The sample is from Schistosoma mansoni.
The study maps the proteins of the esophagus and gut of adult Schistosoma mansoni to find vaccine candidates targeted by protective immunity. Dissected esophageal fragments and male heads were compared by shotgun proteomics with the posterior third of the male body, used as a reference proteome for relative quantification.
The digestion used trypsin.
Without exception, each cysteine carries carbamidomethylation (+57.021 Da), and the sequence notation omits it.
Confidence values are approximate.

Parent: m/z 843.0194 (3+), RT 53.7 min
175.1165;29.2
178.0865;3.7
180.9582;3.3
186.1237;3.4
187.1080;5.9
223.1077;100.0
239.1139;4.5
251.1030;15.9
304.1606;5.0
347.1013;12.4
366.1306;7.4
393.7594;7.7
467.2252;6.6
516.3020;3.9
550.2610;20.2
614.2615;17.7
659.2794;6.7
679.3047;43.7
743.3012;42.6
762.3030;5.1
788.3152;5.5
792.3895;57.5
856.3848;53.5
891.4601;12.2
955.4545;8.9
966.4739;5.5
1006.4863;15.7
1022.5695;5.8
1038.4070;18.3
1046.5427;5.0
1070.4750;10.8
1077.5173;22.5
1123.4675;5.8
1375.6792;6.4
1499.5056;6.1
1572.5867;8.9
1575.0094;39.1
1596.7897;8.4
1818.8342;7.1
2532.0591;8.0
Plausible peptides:
- SYDASTHFESTCADVLEM(+15.99)YER [99%]
Mods: oxidation on M18; Mass error: +1.9 ppm; Matched intensity: 79%; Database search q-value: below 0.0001; Protein's organism: Schistosoma mansoni; Measured neutral mass: 2526.036 Da; Residues whose order the peaks leave open: S1-Y2, A4-H7, F8-E9, S10-A13
Matched peaks:
m/z 175.1165: y_1
m/z 223.1077: a_2
m/z 239.1139: internal TH
m/z 251.1030: b_2
m/z 304.1606: y_2
m/z 347.1013: internal CAD
m/z 366.1306: b_3
m/z 467.2252: y_3
m/z 550.2610: y_4-CH4SO
m/z 614.2615: y_4
m/z 679.3047: y_5-CH4SO
m/z 743.3012: y_5
m/z 762.3030: b_7
m/z 792.3895: y_6-CH4SO
m/z 856.3848: y_6
m/z 891.4601: y_7-CH4SO
m/z 955.4545: y_7
m/z 1006.4863: y_8-CH4SO
m/z 1038.4070: b_9
m/z 1070.4750: y_8
m/z 1077.5173: y_9-CH4SO
m/z 1572.5867: b_14